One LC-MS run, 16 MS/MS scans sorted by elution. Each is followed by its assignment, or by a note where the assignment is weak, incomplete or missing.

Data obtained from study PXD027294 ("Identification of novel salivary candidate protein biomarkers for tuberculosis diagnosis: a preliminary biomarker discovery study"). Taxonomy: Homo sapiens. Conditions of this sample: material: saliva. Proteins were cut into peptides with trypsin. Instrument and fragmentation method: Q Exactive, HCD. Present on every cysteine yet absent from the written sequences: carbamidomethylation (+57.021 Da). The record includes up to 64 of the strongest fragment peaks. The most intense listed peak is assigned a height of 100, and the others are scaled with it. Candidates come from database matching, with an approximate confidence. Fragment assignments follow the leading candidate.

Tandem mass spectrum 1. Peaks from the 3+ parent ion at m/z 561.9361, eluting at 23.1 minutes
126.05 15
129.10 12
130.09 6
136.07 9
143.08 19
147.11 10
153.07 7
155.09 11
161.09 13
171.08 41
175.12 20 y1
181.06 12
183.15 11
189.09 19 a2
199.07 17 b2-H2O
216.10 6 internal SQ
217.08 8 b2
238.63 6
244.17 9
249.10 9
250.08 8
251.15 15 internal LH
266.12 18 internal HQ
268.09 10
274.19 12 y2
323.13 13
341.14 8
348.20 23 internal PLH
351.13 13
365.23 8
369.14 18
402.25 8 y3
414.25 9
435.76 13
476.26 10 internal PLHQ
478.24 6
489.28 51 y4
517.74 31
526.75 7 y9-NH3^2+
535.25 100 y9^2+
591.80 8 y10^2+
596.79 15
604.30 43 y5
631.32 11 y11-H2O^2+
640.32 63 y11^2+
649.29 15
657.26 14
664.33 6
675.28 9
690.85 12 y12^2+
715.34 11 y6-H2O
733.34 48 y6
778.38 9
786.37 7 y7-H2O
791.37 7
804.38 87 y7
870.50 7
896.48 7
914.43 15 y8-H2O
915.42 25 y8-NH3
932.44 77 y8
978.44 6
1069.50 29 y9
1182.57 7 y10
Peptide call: ESSTPLHQAEDSQVR (very strong)
Molecular formula: C68H110N22O28 | Protein match: Alpha-2-macroglobulin-like protein 1 (A2ML1, A8K2U0)

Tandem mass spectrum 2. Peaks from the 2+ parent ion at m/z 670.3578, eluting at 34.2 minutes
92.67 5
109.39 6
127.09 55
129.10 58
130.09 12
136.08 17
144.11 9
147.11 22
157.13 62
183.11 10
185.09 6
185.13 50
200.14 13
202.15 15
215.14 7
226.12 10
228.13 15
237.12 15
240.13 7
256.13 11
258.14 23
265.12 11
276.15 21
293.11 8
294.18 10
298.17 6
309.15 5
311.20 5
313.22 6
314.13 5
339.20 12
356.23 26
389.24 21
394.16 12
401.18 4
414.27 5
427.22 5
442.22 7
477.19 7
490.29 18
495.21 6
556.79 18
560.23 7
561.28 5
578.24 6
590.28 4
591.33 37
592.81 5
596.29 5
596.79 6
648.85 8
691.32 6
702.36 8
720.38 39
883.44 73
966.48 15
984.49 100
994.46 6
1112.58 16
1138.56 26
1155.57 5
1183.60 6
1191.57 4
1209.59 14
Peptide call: not identified

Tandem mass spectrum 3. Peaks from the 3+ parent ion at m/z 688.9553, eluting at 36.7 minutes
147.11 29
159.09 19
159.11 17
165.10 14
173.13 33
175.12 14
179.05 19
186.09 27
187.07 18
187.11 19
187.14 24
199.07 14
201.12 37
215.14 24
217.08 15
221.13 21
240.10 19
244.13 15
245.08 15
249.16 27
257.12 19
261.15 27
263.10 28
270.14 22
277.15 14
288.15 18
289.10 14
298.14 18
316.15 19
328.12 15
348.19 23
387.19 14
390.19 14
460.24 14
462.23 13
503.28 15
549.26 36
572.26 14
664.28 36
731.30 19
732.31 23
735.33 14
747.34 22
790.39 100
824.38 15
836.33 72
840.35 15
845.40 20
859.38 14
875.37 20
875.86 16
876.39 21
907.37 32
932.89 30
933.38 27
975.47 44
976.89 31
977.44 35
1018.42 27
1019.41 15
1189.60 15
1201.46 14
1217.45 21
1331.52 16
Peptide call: not identified

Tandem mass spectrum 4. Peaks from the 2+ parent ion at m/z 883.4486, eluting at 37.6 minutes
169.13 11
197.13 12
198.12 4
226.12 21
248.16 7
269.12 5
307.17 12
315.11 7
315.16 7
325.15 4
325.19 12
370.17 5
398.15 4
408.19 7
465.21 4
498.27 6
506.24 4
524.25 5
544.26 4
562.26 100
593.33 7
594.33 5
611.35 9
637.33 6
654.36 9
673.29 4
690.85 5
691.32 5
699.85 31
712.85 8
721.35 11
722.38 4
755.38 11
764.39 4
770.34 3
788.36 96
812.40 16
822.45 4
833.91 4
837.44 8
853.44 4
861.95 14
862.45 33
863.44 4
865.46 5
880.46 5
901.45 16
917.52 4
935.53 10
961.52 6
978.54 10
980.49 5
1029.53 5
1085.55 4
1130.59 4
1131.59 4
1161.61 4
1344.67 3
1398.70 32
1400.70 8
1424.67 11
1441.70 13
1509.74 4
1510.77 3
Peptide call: no confident match

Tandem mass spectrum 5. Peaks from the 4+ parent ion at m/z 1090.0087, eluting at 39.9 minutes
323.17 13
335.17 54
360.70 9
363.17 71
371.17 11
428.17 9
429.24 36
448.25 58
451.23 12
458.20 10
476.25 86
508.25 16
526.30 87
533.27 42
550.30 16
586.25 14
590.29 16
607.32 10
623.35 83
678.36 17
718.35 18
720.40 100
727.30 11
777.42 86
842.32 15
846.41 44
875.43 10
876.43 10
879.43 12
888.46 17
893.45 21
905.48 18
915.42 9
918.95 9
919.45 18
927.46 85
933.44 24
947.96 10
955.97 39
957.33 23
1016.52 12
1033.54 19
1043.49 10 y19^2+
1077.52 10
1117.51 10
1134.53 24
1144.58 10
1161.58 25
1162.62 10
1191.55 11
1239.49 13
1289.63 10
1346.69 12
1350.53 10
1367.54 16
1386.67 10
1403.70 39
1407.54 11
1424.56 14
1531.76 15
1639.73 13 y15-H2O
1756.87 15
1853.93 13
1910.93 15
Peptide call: NTMILEICTRYRGDQDATMSILDISMM[Oxidation]TGFAPDTDDLK as its M+2 isotope (very weak); or NTMILEICTRYRGDQDATMSILDISM[Oxidation]MTGFAPDTDDLK as its M+2 isotope (very weak); or NTM[Oxidation]ILEICTRYRGDQDATMSILDISMMTGFAPDTDDLK as its M+2 isotope (very weak)

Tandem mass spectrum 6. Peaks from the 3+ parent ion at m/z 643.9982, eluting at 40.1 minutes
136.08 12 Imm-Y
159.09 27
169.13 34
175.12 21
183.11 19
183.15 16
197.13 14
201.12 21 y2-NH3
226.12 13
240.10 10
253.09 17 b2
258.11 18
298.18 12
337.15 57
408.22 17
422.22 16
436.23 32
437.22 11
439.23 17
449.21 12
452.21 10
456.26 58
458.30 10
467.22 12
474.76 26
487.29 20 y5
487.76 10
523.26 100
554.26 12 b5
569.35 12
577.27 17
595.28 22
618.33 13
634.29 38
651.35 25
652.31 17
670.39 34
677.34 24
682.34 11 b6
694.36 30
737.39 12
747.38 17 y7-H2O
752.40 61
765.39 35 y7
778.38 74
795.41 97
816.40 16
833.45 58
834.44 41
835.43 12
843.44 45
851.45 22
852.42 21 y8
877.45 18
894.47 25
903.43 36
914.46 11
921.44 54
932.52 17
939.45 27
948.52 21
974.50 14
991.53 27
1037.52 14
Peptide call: HDTSLKPISVSYN[Deamidated]PATAK (very weak)

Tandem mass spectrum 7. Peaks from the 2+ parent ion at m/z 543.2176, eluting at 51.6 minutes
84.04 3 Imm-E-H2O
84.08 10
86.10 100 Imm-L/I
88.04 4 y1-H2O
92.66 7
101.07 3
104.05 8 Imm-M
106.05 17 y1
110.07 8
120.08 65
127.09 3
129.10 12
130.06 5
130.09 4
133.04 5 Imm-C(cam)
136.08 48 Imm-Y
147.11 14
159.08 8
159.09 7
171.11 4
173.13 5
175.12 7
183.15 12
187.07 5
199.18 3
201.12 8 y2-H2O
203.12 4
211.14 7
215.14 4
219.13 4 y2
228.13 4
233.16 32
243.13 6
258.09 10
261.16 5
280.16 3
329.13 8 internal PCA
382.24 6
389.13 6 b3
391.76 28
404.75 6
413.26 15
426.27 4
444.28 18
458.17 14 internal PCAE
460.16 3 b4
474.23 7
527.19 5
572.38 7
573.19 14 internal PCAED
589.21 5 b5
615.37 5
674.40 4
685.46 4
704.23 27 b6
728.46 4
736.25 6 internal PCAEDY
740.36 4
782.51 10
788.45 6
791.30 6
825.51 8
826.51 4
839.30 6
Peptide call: MPCAEDYLS (strong)
Molecular formula: C45H68N10O17S2 | Protein match: Albumin (ALB, P02768)

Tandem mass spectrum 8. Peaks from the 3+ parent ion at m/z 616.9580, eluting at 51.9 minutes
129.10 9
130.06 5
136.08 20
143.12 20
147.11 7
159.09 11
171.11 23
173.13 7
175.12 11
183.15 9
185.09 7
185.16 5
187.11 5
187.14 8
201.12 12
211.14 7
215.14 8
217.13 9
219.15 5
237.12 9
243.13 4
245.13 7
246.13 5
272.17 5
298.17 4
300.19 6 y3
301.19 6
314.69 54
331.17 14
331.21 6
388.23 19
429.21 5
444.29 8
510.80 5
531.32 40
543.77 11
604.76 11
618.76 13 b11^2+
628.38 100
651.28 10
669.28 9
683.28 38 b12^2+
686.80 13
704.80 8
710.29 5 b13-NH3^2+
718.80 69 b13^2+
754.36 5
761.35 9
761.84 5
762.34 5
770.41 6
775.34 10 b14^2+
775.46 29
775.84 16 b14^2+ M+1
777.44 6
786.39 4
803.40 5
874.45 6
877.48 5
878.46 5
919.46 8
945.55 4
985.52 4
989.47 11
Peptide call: KGDTFSCM[Oxidation]VGHEALPLA (weak)

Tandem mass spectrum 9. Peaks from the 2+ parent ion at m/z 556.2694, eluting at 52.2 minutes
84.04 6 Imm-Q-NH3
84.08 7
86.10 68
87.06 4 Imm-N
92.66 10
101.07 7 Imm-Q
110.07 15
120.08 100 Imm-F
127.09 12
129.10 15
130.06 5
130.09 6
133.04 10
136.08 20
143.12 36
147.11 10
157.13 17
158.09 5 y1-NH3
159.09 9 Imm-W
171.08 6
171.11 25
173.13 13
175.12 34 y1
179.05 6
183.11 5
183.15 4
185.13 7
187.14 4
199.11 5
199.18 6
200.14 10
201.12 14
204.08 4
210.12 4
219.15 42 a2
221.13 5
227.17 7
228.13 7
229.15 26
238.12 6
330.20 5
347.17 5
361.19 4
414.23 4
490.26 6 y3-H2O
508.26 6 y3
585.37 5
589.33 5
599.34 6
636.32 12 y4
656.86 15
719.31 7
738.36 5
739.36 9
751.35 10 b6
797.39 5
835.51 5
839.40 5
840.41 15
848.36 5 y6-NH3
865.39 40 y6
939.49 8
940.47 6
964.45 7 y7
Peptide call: FVNDQFWR (very strong)
Molecular formula: C53H70N14O13 | Protein match: Neutrophil collagenase (MMP8, P22894)

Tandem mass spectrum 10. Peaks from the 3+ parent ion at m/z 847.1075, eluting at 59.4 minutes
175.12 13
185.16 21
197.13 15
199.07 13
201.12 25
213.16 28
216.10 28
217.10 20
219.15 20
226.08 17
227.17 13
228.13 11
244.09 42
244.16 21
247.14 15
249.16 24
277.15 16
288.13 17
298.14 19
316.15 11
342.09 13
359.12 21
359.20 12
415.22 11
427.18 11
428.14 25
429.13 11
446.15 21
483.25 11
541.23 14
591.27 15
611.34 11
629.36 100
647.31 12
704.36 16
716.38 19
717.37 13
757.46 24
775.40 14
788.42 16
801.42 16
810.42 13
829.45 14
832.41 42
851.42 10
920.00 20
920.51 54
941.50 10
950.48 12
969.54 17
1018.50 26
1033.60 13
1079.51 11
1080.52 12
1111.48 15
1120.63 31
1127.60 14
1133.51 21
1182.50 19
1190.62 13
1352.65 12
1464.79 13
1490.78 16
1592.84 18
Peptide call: no confident match

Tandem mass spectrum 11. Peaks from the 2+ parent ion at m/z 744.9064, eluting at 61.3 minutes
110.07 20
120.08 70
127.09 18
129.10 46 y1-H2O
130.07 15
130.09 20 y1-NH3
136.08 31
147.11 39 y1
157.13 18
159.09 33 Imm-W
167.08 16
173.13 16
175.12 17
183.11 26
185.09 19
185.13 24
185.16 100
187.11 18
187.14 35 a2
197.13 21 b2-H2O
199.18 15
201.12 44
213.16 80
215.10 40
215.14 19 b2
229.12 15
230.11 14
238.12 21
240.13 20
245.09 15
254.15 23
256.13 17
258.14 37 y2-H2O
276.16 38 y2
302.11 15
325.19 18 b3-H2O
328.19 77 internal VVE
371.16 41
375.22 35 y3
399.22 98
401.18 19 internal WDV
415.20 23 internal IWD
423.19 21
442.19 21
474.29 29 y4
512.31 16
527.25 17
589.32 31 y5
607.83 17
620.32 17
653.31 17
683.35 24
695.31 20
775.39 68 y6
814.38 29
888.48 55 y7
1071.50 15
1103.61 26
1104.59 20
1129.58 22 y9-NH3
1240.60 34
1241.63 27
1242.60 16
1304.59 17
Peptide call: LTQSK[Carbamyl]IWDVVEK (strong)
Molecular formula: C67H109N17O21 | Protein match: Complement C3 (C3, P01024)

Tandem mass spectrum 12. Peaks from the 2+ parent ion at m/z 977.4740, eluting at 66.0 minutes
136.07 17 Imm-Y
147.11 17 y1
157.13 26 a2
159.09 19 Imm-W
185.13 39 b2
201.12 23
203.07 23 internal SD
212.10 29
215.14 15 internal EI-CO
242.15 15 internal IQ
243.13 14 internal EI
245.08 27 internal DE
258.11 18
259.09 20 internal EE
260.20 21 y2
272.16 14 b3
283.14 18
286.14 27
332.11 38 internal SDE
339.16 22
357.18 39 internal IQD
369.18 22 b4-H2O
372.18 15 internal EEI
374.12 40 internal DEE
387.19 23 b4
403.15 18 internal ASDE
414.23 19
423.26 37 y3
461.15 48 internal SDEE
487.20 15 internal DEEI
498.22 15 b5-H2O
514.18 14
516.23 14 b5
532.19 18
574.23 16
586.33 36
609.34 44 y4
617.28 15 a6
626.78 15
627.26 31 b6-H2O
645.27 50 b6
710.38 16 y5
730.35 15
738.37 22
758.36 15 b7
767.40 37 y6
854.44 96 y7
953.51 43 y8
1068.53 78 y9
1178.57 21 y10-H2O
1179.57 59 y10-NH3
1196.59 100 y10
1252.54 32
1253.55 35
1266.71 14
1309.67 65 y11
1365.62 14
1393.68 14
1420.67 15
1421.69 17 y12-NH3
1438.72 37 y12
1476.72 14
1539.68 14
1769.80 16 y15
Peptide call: LASDEEIQDVSGTWYLK (very strong)
Molecular formula: C87H132N20O31

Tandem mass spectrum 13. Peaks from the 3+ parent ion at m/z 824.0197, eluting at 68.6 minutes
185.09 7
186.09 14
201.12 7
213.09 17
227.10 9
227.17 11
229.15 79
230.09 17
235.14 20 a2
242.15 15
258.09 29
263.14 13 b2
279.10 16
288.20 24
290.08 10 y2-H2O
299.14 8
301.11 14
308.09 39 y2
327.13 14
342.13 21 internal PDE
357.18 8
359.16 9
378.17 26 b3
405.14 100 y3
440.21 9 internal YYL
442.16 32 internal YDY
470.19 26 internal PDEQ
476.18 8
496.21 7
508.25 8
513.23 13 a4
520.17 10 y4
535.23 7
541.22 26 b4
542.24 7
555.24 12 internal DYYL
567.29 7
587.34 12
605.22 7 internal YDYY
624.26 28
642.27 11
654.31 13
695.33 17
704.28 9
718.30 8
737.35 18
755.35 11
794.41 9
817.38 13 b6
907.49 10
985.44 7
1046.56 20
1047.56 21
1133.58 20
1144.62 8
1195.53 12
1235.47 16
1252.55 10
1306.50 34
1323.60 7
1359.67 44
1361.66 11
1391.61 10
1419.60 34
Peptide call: VYDYYLPDEQATIQYSDPCE as its M+1 isotope (strong)
Molecular formula: C110H153N23O40S | Protein match: Alpha-2-macroglobulin-like protein 1 (A2ML1, A8K2U0)

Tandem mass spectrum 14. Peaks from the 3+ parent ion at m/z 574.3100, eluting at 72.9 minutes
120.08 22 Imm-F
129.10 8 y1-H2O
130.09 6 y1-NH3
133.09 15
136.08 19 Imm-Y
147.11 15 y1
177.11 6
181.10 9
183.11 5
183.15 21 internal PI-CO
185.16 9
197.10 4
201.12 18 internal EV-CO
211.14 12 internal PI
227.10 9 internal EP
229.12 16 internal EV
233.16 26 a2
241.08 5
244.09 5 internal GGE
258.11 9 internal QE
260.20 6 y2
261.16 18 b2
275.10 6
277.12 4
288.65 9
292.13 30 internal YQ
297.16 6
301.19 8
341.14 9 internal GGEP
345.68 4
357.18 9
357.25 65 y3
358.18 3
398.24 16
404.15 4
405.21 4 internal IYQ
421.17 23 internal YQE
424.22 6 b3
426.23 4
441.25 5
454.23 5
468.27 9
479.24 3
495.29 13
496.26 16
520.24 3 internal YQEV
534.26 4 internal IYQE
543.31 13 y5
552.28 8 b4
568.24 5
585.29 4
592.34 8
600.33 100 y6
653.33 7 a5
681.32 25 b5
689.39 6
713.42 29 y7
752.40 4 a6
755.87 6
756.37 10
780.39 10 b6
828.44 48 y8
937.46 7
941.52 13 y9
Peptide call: FIYQEVIDLGGEPIK (very strong)
Molecular formula: C81H125N17O24

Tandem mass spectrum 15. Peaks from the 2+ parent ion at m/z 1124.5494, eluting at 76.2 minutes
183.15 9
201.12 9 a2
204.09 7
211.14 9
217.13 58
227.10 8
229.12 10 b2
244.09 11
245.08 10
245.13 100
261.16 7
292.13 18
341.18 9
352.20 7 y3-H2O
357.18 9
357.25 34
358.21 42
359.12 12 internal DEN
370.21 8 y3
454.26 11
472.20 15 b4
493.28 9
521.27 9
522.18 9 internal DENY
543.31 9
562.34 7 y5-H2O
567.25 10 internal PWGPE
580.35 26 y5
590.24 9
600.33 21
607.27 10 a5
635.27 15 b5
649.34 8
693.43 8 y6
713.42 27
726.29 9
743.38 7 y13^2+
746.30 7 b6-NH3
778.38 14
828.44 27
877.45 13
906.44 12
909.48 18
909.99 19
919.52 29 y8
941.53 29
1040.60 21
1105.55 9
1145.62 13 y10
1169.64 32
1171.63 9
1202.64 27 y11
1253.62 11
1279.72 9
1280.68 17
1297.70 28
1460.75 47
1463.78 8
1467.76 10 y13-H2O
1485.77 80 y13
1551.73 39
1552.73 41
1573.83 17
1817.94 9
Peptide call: LDENYQPWGPEPELPLHTL (very strong)
Molecular formula: C104H150N24O32 | Protein match: Lactoperoxidase (LPO, P22079)

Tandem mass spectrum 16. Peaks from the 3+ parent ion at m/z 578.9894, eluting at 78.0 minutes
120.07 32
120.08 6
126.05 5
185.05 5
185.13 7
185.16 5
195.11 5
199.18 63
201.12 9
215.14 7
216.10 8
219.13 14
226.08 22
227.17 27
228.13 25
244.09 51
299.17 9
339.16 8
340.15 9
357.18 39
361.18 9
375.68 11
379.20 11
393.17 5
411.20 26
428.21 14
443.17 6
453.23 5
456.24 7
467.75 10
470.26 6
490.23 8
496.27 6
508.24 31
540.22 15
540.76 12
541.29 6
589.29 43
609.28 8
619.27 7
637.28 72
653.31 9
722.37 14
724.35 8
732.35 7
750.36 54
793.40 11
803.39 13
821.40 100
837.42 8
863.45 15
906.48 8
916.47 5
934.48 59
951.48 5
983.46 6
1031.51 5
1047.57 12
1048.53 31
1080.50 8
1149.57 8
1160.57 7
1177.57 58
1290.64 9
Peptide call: no confident match